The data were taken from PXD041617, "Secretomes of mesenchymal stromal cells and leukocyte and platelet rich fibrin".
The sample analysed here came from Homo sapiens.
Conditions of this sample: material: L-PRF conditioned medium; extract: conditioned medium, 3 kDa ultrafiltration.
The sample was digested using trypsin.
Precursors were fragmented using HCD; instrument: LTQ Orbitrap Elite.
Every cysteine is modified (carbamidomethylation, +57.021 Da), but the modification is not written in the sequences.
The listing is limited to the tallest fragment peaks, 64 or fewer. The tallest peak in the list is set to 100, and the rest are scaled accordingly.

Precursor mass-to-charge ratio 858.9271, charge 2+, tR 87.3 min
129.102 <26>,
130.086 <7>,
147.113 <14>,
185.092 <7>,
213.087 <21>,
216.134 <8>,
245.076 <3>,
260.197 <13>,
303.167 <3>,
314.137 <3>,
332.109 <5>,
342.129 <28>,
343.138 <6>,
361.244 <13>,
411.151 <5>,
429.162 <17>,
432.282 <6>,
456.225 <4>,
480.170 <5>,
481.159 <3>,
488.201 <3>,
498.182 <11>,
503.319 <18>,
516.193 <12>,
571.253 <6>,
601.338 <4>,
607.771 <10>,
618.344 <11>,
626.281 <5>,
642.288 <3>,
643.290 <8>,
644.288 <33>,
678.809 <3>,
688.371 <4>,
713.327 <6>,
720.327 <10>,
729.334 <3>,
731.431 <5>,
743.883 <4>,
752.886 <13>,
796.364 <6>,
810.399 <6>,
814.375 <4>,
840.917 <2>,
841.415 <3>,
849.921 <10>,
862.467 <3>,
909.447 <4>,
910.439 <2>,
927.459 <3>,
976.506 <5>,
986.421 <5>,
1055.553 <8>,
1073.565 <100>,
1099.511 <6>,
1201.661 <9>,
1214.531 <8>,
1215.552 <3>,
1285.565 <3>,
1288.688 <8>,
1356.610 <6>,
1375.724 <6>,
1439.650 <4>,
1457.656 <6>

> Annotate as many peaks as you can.
147.113: y1 +K | 260.197: y2 +L | 361.244: y3 +T | 432.282: y4 +A | 503.319: y5 +A | 618.344: y6 +D | 731.431: y7 +I | 862.467: y8 +M | 976.506: y9 +N | 1073.565: y10 +P | 1201.661: y11 +K | 601.338: y11^2 | 1288.688: y12 +S | 1375.724: y13 +S | 688.371: y13^2 | 752.886: y14^2 +E | 810.399: y15^2 +D | 213.087: b2 +PD | 342.129: b3 +E | 429.162: b4 +S | 516.193: b5 +S | 644.288: b6 +K | 986.421: b9 +PNM | 1099.511: b10 +I | 1214.531: b11 +D | 607.771: b11^2 | 1285.565: b12 +A | 643.290: b12^2 | 1356.610: b13 +A | 678.809: b13^2 | 1457.656: b14 +T | 729.334: b14^2 | 129.102: y1-18 | 130.086: y1-17 | 1055.553: y10-18 | 743.883: y14-18^2 | 411.151: b4-18 | 498.182: b5-18 | 626.281: b6-18 | 1439.650: b14-18 | 720.327: b14-18^2 | 185.092: a2 | 314.137: a3 | 488.201: a5 | 849.921: p-18^2 | 216.134: internal SK | 245.076: internal DE | 303.167: internal SSK | 332.109: internal DES | 456.225: internal PNMI | 571.253: internal PNMID | 642.288: internal PNMIDA

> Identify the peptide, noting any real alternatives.
PDESSKPNMIDAATLK, 0.99